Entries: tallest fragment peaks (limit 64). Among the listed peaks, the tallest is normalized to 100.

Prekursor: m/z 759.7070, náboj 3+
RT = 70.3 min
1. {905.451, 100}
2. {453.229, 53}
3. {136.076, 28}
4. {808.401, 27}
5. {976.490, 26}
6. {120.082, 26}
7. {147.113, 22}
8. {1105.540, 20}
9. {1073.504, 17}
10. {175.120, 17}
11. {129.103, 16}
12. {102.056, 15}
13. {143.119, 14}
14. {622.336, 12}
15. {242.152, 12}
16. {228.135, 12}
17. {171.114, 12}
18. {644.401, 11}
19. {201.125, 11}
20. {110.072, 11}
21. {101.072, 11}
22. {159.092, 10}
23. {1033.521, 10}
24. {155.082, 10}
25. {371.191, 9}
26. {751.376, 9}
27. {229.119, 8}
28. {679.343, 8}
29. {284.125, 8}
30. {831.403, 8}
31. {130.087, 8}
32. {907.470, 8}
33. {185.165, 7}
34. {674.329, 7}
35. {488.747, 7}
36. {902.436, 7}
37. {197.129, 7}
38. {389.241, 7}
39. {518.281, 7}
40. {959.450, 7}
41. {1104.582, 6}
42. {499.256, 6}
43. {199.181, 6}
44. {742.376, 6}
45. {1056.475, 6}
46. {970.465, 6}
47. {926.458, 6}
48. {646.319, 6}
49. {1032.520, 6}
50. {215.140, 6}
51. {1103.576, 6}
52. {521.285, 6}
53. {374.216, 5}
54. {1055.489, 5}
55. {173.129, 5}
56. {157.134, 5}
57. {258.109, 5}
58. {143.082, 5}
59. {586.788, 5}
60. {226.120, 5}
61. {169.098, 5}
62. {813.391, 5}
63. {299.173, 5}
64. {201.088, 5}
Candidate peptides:
  GLGAAEFGGAAGNVEAPGETFAQR, 99%
Mods: none; Chemical formula: C98H149N29O34; Error: +7.5 ppm; Bonds covered: 17 of 23; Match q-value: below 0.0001; Species: Homo sapiens; Precursor neutral mass: 2276.099 Da
Ion assignments: 175.120 is y1 | 374.216 is y3 | 521.285 is y4 | 622.336 is y5 | 751.376 is y6 | 808.401 is y7 | 905.451 is y8 | 453.229 is y8 2+ | 976.490 is y9 | 488.747 is y9 2+ | 1105.540 is y10 | 171.114 is b2 | 228.135 is b3 | 299.173 is b4 | 499.256 is b6 | 646.319 is b7 | 831.403 is b10 | 902.436 is b11 | 1073.504 is b13 | 813.391 is b10-H2O | 1055.489 is b13-H2O | 1056.475 is b13-NH3 | 143.119 is a2 | 143.082 is int(AA) | 155.082 is int(PG) | 169.098 is int(AP) | 201.088 is int(AE) | 201.125 is int(VE-CO) | 226.120 is int(APG) | 229.119 is int(VE) | 242.152 is int(LGA) | 284.125 is int(PGE) | 101.072 is imm. Q | 102.056 is imm. E | 120.082 is imm. F

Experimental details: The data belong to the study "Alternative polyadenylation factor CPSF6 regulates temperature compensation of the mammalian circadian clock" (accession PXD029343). The sample originates from Homo sapiens. The sample: strain: U-2 OS; material: cells. Digest: trypsin. For these measurements the instrument was Q Exactive HF and fragmentation was done by HCD.